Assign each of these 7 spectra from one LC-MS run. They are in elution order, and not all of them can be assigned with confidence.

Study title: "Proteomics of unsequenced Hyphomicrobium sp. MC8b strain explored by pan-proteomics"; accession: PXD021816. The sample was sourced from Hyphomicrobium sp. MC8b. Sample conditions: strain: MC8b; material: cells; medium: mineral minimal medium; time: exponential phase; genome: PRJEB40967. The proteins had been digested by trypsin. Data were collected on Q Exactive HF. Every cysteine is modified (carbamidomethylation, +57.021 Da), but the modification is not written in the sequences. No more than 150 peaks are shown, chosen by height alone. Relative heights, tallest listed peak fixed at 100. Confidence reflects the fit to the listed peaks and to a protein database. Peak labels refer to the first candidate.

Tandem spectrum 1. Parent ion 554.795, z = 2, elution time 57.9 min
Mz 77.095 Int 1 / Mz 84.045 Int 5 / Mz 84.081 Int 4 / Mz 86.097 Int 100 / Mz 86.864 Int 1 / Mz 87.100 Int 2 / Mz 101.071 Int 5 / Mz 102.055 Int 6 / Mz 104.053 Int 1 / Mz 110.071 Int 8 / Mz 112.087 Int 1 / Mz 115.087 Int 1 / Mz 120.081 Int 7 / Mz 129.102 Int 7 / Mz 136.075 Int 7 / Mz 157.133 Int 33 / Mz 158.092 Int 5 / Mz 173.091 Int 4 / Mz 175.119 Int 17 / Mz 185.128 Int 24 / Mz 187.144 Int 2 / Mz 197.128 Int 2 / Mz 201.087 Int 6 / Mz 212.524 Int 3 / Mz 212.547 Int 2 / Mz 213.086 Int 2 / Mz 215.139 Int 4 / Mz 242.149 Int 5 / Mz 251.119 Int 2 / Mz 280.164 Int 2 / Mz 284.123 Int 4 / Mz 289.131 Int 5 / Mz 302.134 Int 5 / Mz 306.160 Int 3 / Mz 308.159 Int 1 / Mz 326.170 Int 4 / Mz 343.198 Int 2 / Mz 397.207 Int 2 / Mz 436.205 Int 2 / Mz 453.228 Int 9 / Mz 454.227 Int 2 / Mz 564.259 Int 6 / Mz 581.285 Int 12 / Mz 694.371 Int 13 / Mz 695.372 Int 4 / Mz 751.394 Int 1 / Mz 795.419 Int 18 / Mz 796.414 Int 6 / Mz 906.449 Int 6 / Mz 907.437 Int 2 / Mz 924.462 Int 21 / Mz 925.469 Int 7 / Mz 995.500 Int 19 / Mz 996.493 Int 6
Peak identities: 84.05: imm(E-H2O) | 86.10: imm(L/I) | 87.10: imm(L/I) iso1 | 101.07: imm(Q) | 102.06: imm(E) | 104.05: imm(M) | 112.09: imm(R-NH3) | 120.08: imm(F) | 157.13: a(2) | 158.09: y(1)-NH3 | 173.09: internal AE-CO | 175.12: y(1) | 185.13: b(2) | 187.14: internal TL-CO | 197.13: internal TL-H2O | 201.09: internal AE | 215.14: internal TL | 242.15: internal LQ | 284.12: internal AET-H2O | 289.13: y(2)-NH3 | 302.13: internal AET | 306.16: y(2) | 343.20: internal TLQ | 397.21: b(4)-H2O | 436.21: y(3)-NH3 | 453.23: y(3) | 454.23: y(3) iso1 | 564.26: y(4)-NH3 | 581.29: y(4) | 694.37: y(5) | 695.37: y(5) iso1 | 795.42: y(6) | 906.45: y(7)-H2O | 907.44: y(7)-NH3 | 924.46: y(7) | 925.47: y(7) iso1 | 995.50: y(8)
Hits:
#1 IAETLQFMR (99%)

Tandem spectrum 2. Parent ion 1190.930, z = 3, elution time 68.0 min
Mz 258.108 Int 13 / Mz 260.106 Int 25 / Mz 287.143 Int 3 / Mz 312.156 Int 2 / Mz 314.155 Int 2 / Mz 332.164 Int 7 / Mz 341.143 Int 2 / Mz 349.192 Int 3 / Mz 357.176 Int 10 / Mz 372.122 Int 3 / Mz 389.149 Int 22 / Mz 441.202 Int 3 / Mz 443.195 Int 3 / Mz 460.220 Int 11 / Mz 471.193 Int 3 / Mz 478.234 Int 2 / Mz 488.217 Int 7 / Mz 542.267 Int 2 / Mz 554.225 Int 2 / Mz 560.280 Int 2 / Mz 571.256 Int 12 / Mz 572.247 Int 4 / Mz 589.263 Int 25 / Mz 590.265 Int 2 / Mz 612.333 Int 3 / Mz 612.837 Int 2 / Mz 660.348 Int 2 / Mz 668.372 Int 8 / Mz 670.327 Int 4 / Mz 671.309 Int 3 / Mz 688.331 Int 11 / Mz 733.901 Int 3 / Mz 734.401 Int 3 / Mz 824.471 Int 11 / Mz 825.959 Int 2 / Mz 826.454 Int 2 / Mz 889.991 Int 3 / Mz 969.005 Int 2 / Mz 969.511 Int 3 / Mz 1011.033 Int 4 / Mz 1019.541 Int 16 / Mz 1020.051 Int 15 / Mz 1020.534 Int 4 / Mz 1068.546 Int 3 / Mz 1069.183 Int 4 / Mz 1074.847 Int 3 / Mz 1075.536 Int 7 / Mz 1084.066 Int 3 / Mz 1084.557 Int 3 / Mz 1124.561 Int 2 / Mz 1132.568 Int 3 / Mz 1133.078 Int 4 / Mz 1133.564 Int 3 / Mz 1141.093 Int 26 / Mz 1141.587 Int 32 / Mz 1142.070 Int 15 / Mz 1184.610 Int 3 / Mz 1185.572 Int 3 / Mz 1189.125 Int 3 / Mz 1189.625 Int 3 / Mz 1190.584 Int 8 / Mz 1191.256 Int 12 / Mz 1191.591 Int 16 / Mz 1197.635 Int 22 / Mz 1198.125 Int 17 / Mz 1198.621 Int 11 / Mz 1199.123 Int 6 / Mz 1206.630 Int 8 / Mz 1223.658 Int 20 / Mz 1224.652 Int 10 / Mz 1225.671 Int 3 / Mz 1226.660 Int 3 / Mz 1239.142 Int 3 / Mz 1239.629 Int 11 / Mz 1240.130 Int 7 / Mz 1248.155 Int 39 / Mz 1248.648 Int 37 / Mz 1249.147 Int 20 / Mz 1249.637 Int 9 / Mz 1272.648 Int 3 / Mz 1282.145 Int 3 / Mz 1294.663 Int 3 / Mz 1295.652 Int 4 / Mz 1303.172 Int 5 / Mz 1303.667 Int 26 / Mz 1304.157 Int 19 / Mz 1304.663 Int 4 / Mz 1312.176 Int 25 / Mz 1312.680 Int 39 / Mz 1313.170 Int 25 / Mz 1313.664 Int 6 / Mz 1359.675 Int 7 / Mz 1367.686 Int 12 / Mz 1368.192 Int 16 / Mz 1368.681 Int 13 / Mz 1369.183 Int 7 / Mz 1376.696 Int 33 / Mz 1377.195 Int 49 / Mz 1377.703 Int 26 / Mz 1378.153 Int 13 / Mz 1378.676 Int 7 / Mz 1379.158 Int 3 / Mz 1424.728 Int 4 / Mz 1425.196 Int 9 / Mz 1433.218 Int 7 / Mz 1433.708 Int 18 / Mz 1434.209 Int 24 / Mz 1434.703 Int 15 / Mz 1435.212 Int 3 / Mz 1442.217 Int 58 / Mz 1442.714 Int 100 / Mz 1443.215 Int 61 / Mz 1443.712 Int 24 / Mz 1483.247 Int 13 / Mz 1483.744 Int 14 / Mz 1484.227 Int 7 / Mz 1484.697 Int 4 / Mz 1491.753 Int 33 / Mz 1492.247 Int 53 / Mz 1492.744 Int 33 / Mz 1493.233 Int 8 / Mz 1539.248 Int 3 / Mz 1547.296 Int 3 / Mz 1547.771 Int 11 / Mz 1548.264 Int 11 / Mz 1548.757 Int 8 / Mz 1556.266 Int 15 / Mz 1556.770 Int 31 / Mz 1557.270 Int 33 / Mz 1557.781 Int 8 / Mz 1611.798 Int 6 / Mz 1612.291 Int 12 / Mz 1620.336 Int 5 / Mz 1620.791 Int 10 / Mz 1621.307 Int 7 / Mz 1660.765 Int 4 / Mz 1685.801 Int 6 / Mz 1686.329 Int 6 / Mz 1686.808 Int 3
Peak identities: -
Hits: unassigned

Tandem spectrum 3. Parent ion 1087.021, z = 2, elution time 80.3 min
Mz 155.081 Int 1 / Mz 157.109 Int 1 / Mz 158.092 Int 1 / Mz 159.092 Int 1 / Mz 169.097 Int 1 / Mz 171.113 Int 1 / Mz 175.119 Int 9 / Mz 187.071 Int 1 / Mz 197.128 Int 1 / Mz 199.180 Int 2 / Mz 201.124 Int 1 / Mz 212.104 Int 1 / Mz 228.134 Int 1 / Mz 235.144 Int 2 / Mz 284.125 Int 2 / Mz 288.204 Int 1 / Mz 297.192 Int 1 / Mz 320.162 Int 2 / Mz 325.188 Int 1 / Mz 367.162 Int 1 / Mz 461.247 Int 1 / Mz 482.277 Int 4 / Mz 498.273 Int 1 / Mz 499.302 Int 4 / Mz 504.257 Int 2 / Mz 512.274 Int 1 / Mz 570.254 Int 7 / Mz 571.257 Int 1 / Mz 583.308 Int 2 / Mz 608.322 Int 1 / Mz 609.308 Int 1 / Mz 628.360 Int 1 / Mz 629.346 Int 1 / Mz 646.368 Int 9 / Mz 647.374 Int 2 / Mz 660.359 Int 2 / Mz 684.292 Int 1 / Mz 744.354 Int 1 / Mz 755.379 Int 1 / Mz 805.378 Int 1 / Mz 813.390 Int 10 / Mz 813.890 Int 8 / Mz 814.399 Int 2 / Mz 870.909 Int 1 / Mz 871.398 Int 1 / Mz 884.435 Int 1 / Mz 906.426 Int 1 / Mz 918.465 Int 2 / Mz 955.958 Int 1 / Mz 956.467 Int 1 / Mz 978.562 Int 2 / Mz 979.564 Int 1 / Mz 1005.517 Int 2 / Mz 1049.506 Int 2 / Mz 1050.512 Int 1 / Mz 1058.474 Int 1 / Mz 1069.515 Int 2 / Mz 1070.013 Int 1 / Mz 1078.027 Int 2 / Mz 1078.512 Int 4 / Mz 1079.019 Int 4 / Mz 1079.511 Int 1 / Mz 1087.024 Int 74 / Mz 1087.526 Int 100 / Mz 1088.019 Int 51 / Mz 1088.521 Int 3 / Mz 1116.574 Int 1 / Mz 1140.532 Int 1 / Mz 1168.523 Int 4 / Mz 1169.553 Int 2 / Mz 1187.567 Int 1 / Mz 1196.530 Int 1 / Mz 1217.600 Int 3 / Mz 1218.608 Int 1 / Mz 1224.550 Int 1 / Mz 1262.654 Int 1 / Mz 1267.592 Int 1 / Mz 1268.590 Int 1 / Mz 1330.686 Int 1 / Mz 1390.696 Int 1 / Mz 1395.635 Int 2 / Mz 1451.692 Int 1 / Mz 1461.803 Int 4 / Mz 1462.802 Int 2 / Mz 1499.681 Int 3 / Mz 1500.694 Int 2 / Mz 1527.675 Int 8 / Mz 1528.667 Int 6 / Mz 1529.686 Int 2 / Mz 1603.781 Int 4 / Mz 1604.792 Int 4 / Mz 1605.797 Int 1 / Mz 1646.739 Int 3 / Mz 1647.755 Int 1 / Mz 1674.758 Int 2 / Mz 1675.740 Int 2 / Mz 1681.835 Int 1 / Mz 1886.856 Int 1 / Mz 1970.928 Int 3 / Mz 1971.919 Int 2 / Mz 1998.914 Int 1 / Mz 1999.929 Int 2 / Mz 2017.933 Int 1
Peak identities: 155.08: internal PG | 157.11: y(1)-H2O | 158.09: y(1)-NH3 | 171.11: internal GL | 175.12: y(1) | 187.07: internal GE | 212.10: internal PGG | 228.13: internal VQ | 235.14: a(2) | 288.20: y(2) | 320.16: b(3) | 325.19: internal PGGI | 482.28: y(5)-NH3 | 499.30: y(5) | 570.25: b(5) | 571.26: b(5) iso1 | 629.35: y(6)-NH3 | 646.37: y(6) | 647.37: y(6) iso1 | 684.29: b(6) | 870.91: y(16)^2+ | 955.96: y(18)^2+ | 956.47: y(18)^2+ iso1 | 1005.52: y(9) | 1078.03: p-H2O^2+ | 1078.51: p-NH3^2+ | 1079.02: p-NH3^2+ iso1 | 1087.02: p^2+ | 1087.53: p^2+ iso1 | 1088.02: p^2+ iso2 | 1088.52: p^2+ iso3 | 1116.57: y(10)-H2O | 1140.53: a(11) | 1168.52: b(11) | 1390.70: y(13) | 1499.68: a(14) | 1500.69: a(14) iso1 | 1527.68: b(14) | 1528.67: b(14) iso1 | 1603.78: y(15) | 1604.79: y(15) iso1 | 1605.80: y(15) iso2 | 1674.76: b(15) | 1970.93: a(19) | 1971.92: a(19) iso1 | 1998.91: b(19) | 1999.93: b(19) iso1
Hits:
#1 VYGLDNVQAGEMVEFPGGIR, carrying a sodium ion in place of a proton (+21.982 Da) at an undetermined site (90%)

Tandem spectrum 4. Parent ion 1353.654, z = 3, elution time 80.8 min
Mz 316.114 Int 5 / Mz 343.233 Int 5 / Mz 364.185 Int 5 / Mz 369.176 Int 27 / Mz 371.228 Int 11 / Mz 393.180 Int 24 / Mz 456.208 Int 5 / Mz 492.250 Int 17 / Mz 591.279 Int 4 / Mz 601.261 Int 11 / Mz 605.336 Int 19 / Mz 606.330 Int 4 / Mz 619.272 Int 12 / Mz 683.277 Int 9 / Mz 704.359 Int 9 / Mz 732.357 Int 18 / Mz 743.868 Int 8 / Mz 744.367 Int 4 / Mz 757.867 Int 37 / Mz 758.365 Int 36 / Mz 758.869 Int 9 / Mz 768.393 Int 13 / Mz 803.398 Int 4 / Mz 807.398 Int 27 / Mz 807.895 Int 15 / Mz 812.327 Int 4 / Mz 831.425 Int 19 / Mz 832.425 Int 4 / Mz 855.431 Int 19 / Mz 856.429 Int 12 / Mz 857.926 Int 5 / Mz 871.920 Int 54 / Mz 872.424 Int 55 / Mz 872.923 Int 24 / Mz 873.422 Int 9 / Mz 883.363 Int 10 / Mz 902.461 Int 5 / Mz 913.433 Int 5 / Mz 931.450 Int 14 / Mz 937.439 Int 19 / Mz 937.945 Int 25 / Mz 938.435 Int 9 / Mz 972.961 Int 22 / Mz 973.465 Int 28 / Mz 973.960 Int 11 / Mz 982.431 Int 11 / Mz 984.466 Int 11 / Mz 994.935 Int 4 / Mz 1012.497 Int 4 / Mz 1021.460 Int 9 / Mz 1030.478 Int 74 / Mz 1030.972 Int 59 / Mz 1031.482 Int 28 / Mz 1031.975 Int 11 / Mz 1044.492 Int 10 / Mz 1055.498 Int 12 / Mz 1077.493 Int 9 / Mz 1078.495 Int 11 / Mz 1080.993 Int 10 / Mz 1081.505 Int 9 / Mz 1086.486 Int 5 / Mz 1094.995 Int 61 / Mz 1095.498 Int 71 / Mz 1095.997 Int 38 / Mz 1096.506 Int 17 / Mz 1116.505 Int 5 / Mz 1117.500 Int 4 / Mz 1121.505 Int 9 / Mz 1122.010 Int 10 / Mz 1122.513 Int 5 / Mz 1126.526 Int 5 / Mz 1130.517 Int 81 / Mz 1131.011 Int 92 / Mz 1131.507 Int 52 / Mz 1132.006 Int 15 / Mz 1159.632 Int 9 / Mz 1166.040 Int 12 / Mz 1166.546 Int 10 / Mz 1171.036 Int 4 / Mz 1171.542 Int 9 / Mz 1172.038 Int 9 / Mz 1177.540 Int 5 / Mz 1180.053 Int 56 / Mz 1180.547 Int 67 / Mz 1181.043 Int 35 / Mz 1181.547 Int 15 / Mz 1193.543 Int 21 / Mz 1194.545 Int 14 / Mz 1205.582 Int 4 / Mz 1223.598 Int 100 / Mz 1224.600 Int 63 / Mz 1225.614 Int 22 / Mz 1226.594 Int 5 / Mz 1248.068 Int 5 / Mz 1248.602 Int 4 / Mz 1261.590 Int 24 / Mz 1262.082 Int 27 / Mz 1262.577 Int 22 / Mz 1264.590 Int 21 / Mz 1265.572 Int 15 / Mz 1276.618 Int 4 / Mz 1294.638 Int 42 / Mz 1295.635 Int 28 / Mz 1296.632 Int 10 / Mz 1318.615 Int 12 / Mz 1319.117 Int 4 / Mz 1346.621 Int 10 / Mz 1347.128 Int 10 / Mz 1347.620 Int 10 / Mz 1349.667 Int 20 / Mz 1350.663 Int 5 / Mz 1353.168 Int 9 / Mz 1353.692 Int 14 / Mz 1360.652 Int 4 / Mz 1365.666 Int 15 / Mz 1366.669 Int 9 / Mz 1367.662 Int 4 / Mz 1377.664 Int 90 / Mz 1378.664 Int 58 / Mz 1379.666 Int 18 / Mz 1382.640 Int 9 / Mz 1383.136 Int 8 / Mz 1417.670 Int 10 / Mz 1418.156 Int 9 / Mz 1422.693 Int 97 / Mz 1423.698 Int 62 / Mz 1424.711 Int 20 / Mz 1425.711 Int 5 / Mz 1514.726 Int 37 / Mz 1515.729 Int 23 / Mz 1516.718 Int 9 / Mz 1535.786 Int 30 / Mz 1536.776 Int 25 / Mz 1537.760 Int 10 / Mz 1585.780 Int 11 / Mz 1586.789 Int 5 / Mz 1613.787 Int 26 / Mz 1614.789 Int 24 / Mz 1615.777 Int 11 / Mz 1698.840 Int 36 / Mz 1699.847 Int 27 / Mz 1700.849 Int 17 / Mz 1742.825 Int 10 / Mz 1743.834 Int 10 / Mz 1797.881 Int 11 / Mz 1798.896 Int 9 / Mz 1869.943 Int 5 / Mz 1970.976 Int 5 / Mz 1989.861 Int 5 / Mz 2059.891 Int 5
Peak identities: 343.23: a(4) | 371.23: b(4) | 393.18: y(3) | 757.87: b(14)^2+ | 758.37: b(14)^2+ iso1 | 758.87: b(14)^2+ iso2 | 807.40: b(8) | 1193.54: b(11) | 1194.55: b(11) iso1 | 1264.59: b(12) | 1349.67: a(13) | 1350.66: a(13) iso1 | 1360.65: b(13)-NH3 | 1377.66: b(13) | 1378.66: b(13) iso1 | 1379.67: b(13) iso2 | 1514.73: b(14) | 1515.73: b(14) iso1 | 1613.79: b(15) | 1614.79: b(15) iso1
Hits:
#1 TVAVYSDADRDALHVDMADEAVHIGPAPAAQSYLLMDK with an M+3 precursor (15%)
#2 TVAVYSDADRDALHVDMADEAVHIGPAPAAQ[+0.9840]SYLLMDK with an M+2 precursor (5%)
The 1 Da shift has two readings: isotope or deamidation.

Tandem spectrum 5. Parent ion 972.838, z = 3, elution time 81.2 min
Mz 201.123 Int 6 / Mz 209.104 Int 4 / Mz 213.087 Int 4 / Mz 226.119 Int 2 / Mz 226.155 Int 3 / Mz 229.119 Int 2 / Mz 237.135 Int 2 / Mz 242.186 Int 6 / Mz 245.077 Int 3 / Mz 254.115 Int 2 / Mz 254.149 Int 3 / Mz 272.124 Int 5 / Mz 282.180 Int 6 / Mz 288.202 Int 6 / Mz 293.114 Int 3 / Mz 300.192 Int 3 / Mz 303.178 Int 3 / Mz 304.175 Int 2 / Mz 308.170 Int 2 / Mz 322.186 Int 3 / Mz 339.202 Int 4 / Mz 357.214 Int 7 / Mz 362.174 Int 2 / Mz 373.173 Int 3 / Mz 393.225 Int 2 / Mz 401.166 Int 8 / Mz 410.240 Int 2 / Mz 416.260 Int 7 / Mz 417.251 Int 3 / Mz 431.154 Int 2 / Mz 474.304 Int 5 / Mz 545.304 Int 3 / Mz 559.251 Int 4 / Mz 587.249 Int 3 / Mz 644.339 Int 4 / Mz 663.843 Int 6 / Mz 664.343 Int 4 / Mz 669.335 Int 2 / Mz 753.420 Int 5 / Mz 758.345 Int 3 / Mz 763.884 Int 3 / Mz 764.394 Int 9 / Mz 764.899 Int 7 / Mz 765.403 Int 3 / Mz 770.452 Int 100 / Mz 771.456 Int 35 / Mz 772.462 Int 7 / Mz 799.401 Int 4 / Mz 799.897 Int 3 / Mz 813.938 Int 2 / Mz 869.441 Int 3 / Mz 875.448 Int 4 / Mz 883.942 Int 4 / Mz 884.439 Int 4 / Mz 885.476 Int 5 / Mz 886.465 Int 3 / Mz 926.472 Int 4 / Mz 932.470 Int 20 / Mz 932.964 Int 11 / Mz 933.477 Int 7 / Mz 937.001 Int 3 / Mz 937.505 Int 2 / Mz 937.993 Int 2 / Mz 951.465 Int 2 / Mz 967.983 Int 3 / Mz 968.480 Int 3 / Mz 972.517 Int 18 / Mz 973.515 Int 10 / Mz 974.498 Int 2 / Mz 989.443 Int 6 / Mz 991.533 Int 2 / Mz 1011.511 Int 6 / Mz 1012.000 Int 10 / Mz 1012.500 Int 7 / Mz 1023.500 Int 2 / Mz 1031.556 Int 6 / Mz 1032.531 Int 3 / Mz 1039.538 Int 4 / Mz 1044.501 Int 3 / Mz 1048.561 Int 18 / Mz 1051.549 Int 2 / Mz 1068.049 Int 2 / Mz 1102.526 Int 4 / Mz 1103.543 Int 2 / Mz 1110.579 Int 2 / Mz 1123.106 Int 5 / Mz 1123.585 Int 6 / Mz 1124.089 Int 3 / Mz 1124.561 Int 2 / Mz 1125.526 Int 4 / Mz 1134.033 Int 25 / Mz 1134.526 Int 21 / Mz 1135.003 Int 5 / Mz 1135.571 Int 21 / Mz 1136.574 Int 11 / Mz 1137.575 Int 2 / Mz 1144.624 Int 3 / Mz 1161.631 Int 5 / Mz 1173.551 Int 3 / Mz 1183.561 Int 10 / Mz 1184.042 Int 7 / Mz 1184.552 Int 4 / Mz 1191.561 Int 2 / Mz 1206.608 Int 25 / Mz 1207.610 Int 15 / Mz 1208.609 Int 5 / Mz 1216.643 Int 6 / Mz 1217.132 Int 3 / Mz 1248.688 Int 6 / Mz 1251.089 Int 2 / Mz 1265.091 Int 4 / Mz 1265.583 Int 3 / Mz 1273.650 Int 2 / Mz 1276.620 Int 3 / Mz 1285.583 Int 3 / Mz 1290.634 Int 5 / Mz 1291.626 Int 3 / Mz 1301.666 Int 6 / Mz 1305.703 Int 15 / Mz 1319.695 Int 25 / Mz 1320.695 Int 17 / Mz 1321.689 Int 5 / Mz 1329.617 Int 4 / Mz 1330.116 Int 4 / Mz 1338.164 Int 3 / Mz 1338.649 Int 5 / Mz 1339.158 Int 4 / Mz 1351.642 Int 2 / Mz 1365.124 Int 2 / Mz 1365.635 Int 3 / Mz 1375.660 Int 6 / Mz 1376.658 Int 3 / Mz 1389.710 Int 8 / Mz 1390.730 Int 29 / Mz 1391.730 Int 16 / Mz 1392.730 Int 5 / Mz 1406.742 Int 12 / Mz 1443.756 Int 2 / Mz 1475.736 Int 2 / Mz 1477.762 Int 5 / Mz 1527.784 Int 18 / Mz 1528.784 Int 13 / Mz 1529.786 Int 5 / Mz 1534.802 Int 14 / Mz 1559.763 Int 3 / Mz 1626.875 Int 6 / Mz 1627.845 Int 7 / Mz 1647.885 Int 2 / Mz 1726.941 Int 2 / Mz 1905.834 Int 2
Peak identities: 201.12: internal LD-CO | 209.10: internal HA | 213.09: internal DP | 226.16: internal PK | 229.12: internal LD | 237.14: internal VH | 242.19: b(2) | 303.18: y(3) | 308.17: internal VHA | 322.19: internal HAL | 393.23: internal HALA | 416.26: y(4) | 545.30: y(5) | 753.42: y(7)-NH3 | 763.88: b(13)^2+ | 764.39: y(14)^2+ | 764.90: y(14)^2+ iso1 | 765.40: y(14)^2+ iso2 | 770.45: y(7) | 771.46: y(7) iso1 | 772.46: y(7) iso2 | 799.40: b(14)^2+ | 799.90: b(14)^2+ iso1 | 813.94: y(15)^2+ | 885.48: y(8) | 937.00: y(17)^2+ | 937.51: y(17)^2+ iso1 | 1044.50: b(9) | 1135.57: y(10) | 1136.57: y(10) iso1 | 1137.58: y(10) iso2 | 1173.55: b(10)-H2O | 1191.56: b(10) | 1206.61: y(11) | 1207.61: y(11) iso1 | 1208.61: y(11) iso2 | 1290.63: b(11) | 1291.63: b(11) iso1 | 1319.70: y(12) | 1320.70: y(12) iso1 | 1321.69: y(12) iso2 | 1338.16: y(24)^2+ | 1389.71: b(12) | 1390.73: y(13) | 1391.73: y(13) iso1 | 1392.73: y(13) iso2 | 1527.78: y(14) | 1528.78: y(14) iso1 | 1529.79: y(14) iso2
Hits:
#1 IKEEW[+15.9949]GGLDFVVHALAYSDPKELAGR (65%)

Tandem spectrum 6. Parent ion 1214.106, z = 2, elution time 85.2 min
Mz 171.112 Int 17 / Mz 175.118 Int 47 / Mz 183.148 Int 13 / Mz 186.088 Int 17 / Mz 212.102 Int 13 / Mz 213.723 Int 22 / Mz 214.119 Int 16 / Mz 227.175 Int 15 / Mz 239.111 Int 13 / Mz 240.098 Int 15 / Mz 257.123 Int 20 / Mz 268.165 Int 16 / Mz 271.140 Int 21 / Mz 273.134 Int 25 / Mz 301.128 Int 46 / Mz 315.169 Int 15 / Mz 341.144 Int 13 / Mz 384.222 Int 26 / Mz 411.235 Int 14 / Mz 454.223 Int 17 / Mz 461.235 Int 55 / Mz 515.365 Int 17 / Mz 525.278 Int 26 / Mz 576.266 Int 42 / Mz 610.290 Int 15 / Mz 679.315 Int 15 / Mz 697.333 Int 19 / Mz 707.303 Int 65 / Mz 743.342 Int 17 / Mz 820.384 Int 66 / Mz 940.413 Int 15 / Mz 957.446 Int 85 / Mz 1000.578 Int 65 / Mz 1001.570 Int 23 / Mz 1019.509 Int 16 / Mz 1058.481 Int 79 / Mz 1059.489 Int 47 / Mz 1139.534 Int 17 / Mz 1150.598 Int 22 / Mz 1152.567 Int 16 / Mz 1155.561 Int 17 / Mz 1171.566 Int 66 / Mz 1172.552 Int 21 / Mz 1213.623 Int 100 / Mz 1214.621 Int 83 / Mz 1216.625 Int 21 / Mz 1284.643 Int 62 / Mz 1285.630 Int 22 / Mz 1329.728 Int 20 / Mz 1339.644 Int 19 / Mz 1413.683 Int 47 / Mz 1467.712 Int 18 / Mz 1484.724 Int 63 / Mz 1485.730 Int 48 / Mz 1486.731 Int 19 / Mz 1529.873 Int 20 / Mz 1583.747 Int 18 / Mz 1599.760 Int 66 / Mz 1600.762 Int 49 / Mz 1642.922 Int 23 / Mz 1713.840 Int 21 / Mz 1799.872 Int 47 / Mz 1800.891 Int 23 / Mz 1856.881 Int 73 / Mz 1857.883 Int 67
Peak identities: 171.11: b(2) | 186.09: internal NA | 214.12: internal VN | 227.18: internal LL | 239.11: internal TH | 271.14: internal GVN | 273.13: internal NW-CO | 301.13: internal NW | 315.17: y(3)-NH3 | 384.22: b(4) | 461.24: y(4) | 576.27: y(5) | 610.29: b(6)-NH3 | 697.33: b(7)-NH3 | 707.30: y(6) | 820.38: y(7) | 940.41: y(8)-NH3 | 957.45: y(8) | 1058.48: y(9) | 1059.49: y(9) iso1 | 1171.57: y(10) | 1284.64: y(11) | 1413.68: y(12) | 1467.71: y(13)-NH3 | 1484.72: y(13) | 1485.73: y(13) iso1 | 1486.73: y(13) iso2 | 1599.76: y(14) | 1600.76: y(14) iso1 | 1799.87: y(16) | 1856.88: y(17) | 1857.88: y(17) iso1
Hits:
#1 IGVNWGSLDAELLTHLMDENAK with an M+1 precursor (99%)

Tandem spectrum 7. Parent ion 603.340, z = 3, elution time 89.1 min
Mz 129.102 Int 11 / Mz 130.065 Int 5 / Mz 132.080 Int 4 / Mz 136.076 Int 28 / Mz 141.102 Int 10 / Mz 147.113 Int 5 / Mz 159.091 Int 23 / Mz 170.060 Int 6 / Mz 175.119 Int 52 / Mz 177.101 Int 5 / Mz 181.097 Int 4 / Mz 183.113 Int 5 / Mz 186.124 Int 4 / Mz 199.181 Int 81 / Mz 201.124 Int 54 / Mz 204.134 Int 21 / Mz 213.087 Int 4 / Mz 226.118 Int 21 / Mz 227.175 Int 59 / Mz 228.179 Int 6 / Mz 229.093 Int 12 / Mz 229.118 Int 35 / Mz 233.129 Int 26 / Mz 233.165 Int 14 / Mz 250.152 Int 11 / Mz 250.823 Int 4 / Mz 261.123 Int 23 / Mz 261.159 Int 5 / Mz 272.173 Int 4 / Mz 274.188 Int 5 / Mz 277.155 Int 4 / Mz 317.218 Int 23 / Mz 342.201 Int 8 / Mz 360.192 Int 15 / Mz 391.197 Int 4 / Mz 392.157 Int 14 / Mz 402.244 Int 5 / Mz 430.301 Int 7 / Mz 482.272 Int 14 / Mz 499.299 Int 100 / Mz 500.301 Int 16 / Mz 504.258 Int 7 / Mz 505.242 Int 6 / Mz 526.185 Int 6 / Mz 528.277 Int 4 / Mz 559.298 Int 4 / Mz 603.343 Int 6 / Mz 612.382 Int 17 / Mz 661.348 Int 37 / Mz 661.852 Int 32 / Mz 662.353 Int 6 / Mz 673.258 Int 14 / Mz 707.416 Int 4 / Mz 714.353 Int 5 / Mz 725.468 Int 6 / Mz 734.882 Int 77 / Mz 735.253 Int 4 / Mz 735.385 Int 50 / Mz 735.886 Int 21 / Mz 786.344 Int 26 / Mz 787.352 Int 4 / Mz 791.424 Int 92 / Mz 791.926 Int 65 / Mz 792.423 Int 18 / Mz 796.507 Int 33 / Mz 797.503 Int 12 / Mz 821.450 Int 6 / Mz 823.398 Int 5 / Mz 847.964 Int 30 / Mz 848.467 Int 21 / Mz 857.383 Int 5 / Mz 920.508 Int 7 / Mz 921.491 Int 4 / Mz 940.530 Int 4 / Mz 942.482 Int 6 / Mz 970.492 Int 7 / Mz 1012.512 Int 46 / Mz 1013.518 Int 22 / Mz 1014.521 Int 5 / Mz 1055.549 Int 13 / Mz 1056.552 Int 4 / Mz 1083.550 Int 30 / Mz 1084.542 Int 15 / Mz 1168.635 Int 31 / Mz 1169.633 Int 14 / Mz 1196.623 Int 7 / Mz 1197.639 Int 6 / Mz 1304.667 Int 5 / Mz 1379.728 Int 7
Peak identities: 175.12: y(1) | 199.18: a(2) | 226.12: internal PQ | 227.18: b(2) | 228.18: b(2) iso1 | 233.17: internal IF-CO | 261.16: internal IF | 559.30: y(10)^2+ | 603.34: p^3+ | 612.38: y(5) | 661.35: y(12)^2+ | 661.85: y(12)^2+ iso1 | 662.35: y(12)^2+ iso2 | 725.47: y(6) | 734.88: y(13)^2+ | 735.39: y(13)^2+ iso1 | 735.89: y(13)^2+ iso2 | 791.42: y(14)^2+ | 791.93: y(14)^2+ iso1 | 792.42: y(14)^2+ iso2 | 796.51: y(7) | 797.50: y(7) iso1 | 847.96: y(15)^2+ | 848.47: y(15)^2+ iso1 | 1012.51: b(9) | 1013.52: b(9) iso1 | 1014.52: b(9) iso2 | 1055.55: a(10) | 1056.55: a(10) iso1 | 1083.55: b(10) | 1168.64: a(11) | 1169.63: a(11) iso1 | 1196.62: b(11) | 1304.67: y(12)-NH3
Hits:
#1 ILIFGFSPDALVPQIR + a sodium ion in place of a proton (+21.982 Da) (site open) (90%)